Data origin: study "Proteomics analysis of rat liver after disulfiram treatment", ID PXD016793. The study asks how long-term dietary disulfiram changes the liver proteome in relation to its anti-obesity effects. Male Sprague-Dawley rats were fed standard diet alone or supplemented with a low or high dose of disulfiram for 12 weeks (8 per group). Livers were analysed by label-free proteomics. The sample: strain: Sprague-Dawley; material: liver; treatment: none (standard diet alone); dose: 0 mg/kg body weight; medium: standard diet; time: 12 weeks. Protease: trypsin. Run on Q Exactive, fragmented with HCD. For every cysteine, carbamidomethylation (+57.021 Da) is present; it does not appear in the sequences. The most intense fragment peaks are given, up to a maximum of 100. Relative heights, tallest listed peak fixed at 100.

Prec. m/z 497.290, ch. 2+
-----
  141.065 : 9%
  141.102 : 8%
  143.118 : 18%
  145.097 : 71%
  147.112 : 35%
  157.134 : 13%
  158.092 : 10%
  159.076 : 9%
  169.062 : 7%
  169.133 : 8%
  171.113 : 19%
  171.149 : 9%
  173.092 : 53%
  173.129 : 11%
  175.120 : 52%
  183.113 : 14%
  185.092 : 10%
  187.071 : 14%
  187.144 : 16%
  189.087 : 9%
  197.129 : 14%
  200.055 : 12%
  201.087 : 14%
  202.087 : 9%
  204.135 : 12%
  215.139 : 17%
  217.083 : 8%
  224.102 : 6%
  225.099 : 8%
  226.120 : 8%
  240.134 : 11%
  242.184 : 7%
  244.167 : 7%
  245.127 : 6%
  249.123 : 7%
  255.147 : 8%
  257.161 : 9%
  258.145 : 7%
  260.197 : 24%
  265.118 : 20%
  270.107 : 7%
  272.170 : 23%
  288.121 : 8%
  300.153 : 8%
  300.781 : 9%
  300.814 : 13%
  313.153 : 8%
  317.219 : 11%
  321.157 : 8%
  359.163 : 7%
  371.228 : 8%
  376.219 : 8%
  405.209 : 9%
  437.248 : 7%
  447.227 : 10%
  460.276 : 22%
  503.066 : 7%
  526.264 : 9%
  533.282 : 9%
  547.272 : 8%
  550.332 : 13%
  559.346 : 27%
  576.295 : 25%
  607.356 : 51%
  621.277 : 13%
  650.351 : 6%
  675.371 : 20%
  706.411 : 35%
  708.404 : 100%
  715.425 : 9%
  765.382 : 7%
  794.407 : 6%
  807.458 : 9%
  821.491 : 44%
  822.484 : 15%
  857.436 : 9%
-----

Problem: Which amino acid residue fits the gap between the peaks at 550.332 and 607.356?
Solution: Delta = 57.024; match: glycine (G) (residue mass 57.021).

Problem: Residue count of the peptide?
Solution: It contains 9 residues.

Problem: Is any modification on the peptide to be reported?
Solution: The answer is no.

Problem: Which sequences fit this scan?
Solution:
1. TAITGLVYR [99%]

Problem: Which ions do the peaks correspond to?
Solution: 175.120 [y1], 437.248 [y3], 550.332 [y4], 607.356 [y5], 708.404 [y6], 821.491 [y7], 173.092 [b2], 158.092 [y1-NH3], 321.157 [y2-NH3], 145.097 [a2], 371.228 [int(TGLV)]

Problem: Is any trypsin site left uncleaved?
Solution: No missed sites.

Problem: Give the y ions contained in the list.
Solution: y1, y3, y4, y5, y6 and y7.

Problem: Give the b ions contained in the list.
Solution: b2.

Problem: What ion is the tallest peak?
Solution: m/z: 708.404 | Ion: y6 | Description: the last 6 residues (TGLVYR), charge 1+